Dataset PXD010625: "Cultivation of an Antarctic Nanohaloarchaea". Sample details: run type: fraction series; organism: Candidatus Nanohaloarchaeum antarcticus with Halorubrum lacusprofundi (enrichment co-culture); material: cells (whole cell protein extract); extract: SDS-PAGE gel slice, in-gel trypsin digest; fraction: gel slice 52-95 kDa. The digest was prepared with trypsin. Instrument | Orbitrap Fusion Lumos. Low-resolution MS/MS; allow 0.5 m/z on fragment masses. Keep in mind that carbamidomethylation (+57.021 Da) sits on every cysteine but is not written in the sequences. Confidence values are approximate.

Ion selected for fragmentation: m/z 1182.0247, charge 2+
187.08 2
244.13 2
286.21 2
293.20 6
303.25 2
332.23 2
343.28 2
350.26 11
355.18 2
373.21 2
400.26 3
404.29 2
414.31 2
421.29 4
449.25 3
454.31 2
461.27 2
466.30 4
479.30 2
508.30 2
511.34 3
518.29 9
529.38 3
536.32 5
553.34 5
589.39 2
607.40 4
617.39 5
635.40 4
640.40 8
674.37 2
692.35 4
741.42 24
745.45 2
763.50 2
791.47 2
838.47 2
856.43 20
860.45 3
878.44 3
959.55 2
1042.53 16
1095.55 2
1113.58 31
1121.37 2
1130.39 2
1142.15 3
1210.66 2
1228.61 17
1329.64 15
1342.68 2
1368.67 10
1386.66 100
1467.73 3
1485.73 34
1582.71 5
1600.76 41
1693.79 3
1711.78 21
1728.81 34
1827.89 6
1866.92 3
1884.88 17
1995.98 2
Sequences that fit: none found
Neutral mass: 2362.035 Da